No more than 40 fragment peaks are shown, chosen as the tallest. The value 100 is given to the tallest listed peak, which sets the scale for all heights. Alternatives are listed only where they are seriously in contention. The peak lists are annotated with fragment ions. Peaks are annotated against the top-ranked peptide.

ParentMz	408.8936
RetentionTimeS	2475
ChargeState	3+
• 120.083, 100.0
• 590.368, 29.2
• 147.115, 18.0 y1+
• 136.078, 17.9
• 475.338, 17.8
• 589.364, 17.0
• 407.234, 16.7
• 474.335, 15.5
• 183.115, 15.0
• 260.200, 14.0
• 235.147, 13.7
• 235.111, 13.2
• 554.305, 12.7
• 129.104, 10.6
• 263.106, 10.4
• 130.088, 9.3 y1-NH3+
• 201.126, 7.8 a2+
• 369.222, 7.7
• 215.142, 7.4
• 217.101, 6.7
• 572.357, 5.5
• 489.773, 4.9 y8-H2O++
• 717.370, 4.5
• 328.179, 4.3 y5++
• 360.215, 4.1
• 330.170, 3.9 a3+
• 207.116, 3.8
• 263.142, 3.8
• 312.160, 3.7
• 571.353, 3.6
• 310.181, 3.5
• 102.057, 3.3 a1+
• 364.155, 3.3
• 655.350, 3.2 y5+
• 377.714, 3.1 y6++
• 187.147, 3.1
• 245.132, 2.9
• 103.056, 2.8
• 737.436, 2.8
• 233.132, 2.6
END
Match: EVELVHELEK, fairly confident
PTMs: none; Calculated monoisotopic mass: 1223.6398 Da; Precursor mass error: +15.7 ppm; Matched intensity: 13%; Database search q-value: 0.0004; Observed mass: 1223.659 Da

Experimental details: Digestion: trypsin. How were the spectra acquired? On Q Exactive HF-X, using HCD.